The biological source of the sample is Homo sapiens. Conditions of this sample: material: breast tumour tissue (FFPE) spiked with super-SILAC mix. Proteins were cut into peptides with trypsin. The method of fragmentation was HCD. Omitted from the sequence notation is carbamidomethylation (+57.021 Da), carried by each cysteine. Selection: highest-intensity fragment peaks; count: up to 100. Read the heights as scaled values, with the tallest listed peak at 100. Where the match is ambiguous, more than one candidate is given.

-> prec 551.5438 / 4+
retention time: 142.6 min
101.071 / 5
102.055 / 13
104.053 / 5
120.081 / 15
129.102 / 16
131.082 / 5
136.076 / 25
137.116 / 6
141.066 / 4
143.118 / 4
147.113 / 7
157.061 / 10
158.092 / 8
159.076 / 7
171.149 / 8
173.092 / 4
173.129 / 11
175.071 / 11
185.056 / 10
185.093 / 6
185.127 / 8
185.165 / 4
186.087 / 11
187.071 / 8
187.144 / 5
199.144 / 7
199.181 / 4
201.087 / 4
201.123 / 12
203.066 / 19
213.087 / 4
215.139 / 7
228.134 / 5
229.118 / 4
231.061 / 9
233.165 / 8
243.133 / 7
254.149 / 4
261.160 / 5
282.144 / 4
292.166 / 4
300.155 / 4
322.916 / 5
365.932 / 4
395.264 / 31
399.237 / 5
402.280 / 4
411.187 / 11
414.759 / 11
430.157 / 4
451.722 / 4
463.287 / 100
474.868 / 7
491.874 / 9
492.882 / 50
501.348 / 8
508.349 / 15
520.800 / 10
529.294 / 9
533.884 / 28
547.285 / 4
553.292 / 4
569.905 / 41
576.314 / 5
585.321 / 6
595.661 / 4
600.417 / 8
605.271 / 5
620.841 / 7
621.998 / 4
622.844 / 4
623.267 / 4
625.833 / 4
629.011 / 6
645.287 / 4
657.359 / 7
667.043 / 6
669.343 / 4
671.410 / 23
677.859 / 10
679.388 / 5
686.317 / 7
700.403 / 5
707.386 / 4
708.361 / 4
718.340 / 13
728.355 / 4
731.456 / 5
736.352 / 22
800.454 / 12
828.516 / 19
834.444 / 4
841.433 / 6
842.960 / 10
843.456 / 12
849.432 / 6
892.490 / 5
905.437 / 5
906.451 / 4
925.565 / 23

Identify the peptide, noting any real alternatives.
DDYKTLINAEDPPMVVVRK (confidence 99%)

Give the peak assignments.
* 102.055 = Imm-E
* 104.053 = Imm-M
* 129.102 = y1-18
* 136.076 = Imm-Y
* 147.113 = y1
* 203.066 = a2
* 231.061 = b2
* 402.280 = y3
* 414.759 = y7^2+
* 430.157 = internal NAED
* 463.287 = y8^2+
* 501.348 = y4
* 520.800 = y9^2+
* 547.285 = p-17^4+
* 576.314 = y10-18^2+
* 585.321 = y10^2+
* 600.417 = y5
* 620.841 = y11^2+
* 623.267 = b5
* 669.343 = y12-17^2+
* 677.859 = y12^2+
* 718.340 = b6-18
* 731.456 = y6
* 736.352 = b6
* 828.516 = y7
* 849.432 = b7
* 925.565 = y8

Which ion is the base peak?
The m/z 463.287 peak is y8^2+, meaning the last 8 residues (PPMVVVRK), charge 2+.

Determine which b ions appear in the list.
b2, b5, b6 and b7.

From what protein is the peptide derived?
Ras GTPase-activating-like protein IQGAP1 (IQGAP1, P46940), residues 853 to 871.